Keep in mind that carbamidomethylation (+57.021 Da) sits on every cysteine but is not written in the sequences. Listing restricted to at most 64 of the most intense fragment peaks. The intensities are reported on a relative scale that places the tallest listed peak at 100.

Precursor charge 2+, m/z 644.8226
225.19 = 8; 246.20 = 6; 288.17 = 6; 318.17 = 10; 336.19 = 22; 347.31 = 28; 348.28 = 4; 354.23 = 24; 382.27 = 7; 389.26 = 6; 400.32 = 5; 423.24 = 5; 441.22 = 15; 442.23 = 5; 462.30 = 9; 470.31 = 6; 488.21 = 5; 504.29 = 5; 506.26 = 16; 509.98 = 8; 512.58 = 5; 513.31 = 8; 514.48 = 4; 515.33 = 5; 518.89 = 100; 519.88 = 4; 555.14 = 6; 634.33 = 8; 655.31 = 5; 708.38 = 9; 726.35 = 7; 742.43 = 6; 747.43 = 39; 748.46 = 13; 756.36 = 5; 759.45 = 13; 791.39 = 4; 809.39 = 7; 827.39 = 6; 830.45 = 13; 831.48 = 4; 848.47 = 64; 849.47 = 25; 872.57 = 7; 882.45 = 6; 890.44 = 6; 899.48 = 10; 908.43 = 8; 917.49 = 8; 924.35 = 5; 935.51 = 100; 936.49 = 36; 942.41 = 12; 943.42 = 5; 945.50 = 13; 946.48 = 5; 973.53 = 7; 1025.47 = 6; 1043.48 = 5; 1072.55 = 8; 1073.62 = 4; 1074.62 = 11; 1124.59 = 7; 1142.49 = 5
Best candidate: SEHSTITADTVK - 0.99
Modifications: none; Molecular formula: C53H89N15O22; Intensity explained: 61%; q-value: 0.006; Observed mass: 1287.631 Da; Cleavage: one end was not made by the enzyme
Annotated peaks:
225.19 = 8 <?>; 246.20 = 6 <y2+>; 288.17 = 6 <?>; 318.17 = 10 <y6++>; 336.19 = 22 <b3-H2O+>; 347.31 = 28 <y3+>; 348.28 = 4 <?>; 354.23 = 24 <b3+>; 382.27 = 7 <?>; 389.26 = 6 <?>; 400.32 = 5 <?>; 423.24 = 5 <b4-H2O+>; 441.22 = 15 <b4+>; 442.23 = 5 <b4+ iso1>; 462.30 = 9 <y4+>; 470.31 = 6 <?>; 488.21 = 5 <?>; 504.29 = 5 <?>; 506.26 = 16 <?>; 509.98 = 8 <?>; 512.58 = 5 <?>; 513.31 = 8 <?>; 514.48 = 4 <?>; 515.33 = 5 <y5-H2O+>; 518.89 = 100 <?>; 519.88 = 4 <?>; 555.14 = 6 <?>; 634.33 = 8 <y6+>; 655.31 = 5 <b6+>; 708.38 = 9 <?>; 726.35 = 7 <?>; 742.43 = 6 <?>; 747.43 = 39 <y7+>; 748.46 = 13 <y7+ iso1>; 756.36 = 5 <b7+>; 759.45 = 13 <?>; 791.39 = 4 <?>; 809.39 = 7 <b8-H2O+>; 827.39 = 6 <b8+>; 830.45 = 13 <y8-H2O+>; 831.48 = 4 <?>; 848.47 = 64 <y8+>; 849.47 = 25 <y8+ iso1>; 872.57 = 7 <?>; 882.45 = 6 <?>; 890.44 = 6 <?>; 899.48 = 10 <?>; 908.43 = 8 <?>; 917.49 = 8 <y9-H2O+>; 924.35 = 5 <b9-H2O+>; 935.51 = 100 <y9+>; 936.49 = 36 <y9+ iso1>; 942.41 = 12 <b9+>; 943.42 = 5 <b9+ iso1>; 945.50 = 13 <?>; 946.48 = 5 <?>; 973.53 = 7 <?>; 1025.47 = 6 <b10-H2O+>; 1043.48 = 5 <b10+>; 1072.55 = 8 <y10+>; 1073.62 = 4 <y10+ iso1>; 1074.62 = 11 <?>; 1124.59 = 7 <b11-H2O+>; 1142.49 = 5 <b11+>

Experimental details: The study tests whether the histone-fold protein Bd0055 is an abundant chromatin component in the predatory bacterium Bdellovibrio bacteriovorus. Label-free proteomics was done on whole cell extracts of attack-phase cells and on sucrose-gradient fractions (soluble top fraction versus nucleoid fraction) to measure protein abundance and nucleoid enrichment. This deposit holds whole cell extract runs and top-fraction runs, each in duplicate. The proteins underwent trypsin digestion. The peptide ions were fragmented by CID. Expect fragment mass errors of up to 0.5 m/z.